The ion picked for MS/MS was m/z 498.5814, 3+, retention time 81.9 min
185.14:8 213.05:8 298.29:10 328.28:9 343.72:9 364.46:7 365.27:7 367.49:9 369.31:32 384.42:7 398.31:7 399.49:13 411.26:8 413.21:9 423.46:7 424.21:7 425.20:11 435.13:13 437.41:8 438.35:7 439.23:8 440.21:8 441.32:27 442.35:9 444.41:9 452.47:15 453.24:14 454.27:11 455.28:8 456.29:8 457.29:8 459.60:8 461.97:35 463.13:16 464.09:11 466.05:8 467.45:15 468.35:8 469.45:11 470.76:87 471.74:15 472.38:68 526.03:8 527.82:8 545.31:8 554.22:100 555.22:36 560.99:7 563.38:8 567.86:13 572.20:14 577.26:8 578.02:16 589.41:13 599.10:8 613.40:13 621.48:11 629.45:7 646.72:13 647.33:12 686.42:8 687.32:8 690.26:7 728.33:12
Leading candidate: FHGVLPDDEDALR[+10.0083] (almost certain)
Formula: C59[13C]6H98N14[15N]4O22; Theoretical neutral mass: 1492.7186 Da; Share of listed intensity explained: 36%; Backbone bonds with an ion: 7 of 12; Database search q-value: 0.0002; Protein: Dystonin (DST, Q03001); Protein positions: 6947-6959; Protein's organism: Homo sapiens
Marked peaks: 185.14 = y1; 298.29 = y2; 369.31 = y3; 613.40 = y5; 728.33 = y6; 470.76 = y8++; 441.32 = b4; 563.38 = b10++; 461.97 = y8-H2O++; 554.22 = b5 or b10-H2O++; 442.35 = b4 iso1

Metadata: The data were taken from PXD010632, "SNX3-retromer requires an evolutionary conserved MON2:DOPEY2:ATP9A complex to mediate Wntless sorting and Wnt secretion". The sample was obtained from Homo sapiens. Conditions of this sample: strain: RPE-1; material: cell lysate; extract: GFP nanotrap immunoprecipitation; silac channels: GFP (light), GFP-SNX3 (medium), GFP-SNX12 (heavy). Cleaved with trypsin. Instrument used: LTQ Orbitrap Velos. Fragmentation used: CID. Fragment tolerance: 0.5 m/z.